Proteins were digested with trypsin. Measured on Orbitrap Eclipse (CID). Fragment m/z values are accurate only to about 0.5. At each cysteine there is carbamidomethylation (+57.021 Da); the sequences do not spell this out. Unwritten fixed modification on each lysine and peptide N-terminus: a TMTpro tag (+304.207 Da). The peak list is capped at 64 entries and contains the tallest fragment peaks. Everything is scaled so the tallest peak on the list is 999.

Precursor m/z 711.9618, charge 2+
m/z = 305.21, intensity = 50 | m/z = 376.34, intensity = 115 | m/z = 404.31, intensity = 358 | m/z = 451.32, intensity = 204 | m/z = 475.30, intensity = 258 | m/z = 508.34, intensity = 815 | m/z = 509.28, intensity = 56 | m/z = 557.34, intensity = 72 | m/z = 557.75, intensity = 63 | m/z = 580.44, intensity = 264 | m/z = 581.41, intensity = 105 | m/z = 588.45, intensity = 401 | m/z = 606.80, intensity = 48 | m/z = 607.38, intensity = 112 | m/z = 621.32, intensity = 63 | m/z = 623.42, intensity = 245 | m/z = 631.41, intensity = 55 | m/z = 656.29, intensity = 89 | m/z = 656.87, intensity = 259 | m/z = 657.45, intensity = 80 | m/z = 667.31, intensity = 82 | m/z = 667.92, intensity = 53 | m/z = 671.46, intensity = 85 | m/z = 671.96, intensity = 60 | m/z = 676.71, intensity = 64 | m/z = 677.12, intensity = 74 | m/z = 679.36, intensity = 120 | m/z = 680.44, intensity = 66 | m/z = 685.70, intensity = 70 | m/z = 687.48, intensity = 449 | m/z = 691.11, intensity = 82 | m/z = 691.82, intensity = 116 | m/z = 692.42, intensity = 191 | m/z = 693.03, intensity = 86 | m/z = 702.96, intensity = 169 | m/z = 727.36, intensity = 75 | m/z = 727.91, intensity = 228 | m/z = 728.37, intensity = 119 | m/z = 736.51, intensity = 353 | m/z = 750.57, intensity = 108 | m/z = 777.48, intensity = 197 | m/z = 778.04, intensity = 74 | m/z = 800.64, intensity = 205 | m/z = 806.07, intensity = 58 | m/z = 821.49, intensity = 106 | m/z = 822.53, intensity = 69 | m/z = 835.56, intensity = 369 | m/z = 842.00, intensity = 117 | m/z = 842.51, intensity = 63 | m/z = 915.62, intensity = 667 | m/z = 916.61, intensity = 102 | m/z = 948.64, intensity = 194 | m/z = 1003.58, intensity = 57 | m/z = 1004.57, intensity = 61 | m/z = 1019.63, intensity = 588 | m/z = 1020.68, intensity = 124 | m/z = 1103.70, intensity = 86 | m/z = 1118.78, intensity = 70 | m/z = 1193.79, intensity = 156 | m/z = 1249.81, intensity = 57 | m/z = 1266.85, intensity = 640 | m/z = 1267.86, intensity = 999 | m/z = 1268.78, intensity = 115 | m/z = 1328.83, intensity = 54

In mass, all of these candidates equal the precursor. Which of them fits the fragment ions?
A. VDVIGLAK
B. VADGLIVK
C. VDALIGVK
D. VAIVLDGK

Answer D: VAIVLDGK. Matching b and y ions: 4 for A, 5 for B, 5 for C and 13 for D.

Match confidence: firm
Peak identities: 376.34 is a(1); 404.31 is b(1); 451.32 is y(1); 475.30 is b(2); 508.34 is y(2); 509.28 is y(2) isotope; 588.45 is b(3); 623.42 is y(3); 687.48 is b(4); 702.96 is prec-H2O++; 736.51 is y(4); 800.64 is b(5); 835.56 is y(5); 915.62 is b(6); 916.61 is b(6) isotope; 948.64 is y(6); 1019.63 is y(7); 1020.68 is y(7) isotope